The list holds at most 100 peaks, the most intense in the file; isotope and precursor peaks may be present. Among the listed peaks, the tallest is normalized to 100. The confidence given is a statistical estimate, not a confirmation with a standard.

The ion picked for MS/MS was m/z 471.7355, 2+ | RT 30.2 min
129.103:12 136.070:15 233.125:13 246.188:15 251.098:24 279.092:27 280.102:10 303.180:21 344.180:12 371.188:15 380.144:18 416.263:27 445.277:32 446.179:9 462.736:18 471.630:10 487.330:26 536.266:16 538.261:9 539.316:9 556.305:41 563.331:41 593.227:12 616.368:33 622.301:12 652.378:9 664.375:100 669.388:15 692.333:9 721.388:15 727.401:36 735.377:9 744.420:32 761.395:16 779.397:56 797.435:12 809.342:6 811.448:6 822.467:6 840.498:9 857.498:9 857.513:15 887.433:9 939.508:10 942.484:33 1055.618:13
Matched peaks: 251.098 a2, 279.092 b2, 303.180 y2, 380.144 b3, 416.263 y3, 462.736 parent-H2O(2+), 563.331 y4, 664.375 y5, 761.395 y6-H2O, 779.397 y6
Best match: YDTFIQR [confident, 98%]
Modifications: none
Precursor error: -4.5 ppm
Explained intensity: 39%
Bond coverage: 5 of 6
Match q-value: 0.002
From protein: Calmodulin-like protein 4 (Calml4, Q91WQ9)
Protein's organism: Mus musculus
Precursor neutral mass: 941.456 Da
Order not shown by the fragments: Q6-R7

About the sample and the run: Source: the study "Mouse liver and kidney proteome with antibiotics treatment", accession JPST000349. Taxon: Mus musculus. Conditions of this sample: material: kidney. Proteins were cut into peptides with trypsin. MS instrument: TripleTOF 5600.